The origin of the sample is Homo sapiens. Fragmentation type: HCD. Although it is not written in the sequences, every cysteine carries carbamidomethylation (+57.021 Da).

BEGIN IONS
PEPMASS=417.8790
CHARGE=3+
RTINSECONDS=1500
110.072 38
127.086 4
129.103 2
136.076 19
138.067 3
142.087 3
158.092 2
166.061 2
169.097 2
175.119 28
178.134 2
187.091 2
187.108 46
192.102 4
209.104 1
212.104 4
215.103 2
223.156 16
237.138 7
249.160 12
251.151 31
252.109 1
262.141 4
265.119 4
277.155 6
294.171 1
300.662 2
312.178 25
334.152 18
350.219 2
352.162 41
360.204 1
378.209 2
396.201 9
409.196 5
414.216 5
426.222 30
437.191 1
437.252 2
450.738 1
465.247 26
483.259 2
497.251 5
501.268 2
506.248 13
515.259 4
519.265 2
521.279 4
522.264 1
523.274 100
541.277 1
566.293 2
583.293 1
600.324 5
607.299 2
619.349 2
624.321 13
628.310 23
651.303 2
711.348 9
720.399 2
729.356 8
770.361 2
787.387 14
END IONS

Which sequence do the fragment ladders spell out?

A neutral mass of 1250.615 Da follows from the precursor at m/z 417.8790 with charge 3+.

The y-ion series, read from the C-terminus, with a start of 19.018 (water plus a proton):
y1 175.119: +156.101 = R
y2 312.178: +137.059 = H
y3 426.222: +114.044 = N
y4 523.274: +97.052 = P
y5 624.321: +101.047 = T
y6 787.387: +163.066 = Y
The gap from the last y ion to the whole peptide (MH+) is 464.24, which corresponds to a gap (residues unknown)

Take a proton (1.007) as the start and read the b series from the N-terminus:
b2 215.103: +214.096 = a gap (could be D + V, in either order)
b3 352.162: +137.059 = H
b4 465.247: +113.085 = L/I
b5 628.310: +163.063 = Y
b6 729.356: +101.046 = T

So far the sequence reads <gap 214.096>HLYTPNHR, with masses in place of the unread parts. L is written for L/I.

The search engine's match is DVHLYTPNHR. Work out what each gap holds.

DV accounts for the 214.096 gap (calc. 214.095).
Its calculated mass is 1250.616 Da, and the precursor gives 1250.615.

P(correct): 99%
Explained peaks: y4 523.274, a2 187.108, b3 352.162, imm H 110.072, internal-HL 251.151, y3 426.222, y1 175.119, b4 465.247, y2 312.178, b5 628.310, imm Y 136.076, b3-H2O 334.152, internal-HL-CO 223.156, y6 787.387, y4-NH3 506.248, y5 624.321, internal-LY-CO 249.160, b6-H2O 711.348, b6 729.356, internal-LY 277.155, internal-HLY 414.216, y3-NH3 409.196, y4++ 262.141, internal-PN 212.104, internal-HLYT 515.259, internal-YT 265.119, b2 215.103, internal-VHL 350.219, a4 437.252, y8++ 519.265, y1-NH3 158.092, y6-NH3 770.361, y5-NH3 607.299, y7++ 450.738, internal-NH 252.109